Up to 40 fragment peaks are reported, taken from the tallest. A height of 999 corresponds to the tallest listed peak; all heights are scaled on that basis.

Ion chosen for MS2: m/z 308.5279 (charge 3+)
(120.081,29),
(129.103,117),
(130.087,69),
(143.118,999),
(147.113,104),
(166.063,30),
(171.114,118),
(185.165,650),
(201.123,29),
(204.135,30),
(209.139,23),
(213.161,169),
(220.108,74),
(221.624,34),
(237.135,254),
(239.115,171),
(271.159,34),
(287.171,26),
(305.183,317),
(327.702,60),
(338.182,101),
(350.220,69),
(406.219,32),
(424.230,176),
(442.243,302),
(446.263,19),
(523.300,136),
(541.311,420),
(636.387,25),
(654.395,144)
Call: GLVIVHTGK
Reliability: almost certain
Chemical formula: C42H74N12O11
Mass error: +2.0 ppm
Cleavages seen: 7 of 8
From protein: Corrinoid adenosyltransferase (cobO, Q57CJ3)
Position in protein: 43-51
Measured neutral mass: 922.562 Da
Residues the ladder does not order: G1-L2
Assignments: y1 at 147.113; y2 at 204.135; y3 at 305.183; y4 at 442.243; y4^2 at 221.624; y5 at 541.311; y5^2 at 271.159; y6 at 654.395; y6^2 at 327.702; b2 at 171.114; y1-18 at 129.103; y1-17 at 130.087; y3-18 at 287.171; y4-18 at 424.230; y5-18 at 523.300; y6-18 at 636.387; a2 at 143.118; LV-28 internal at 185.165; VH-28 internal at 209.139; LV internal at 213.161; VH internal at 237.135; HT internal at 239.115; VHT internal at 338.182; IVH internal at 350.220

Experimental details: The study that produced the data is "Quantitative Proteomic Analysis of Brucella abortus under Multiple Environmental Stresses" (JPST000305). Derived from Brucella abortus. Sample details: strain: 104-M; material: cells. Proteolysis was carried out with trypsin. Source instrument: Q Exactive.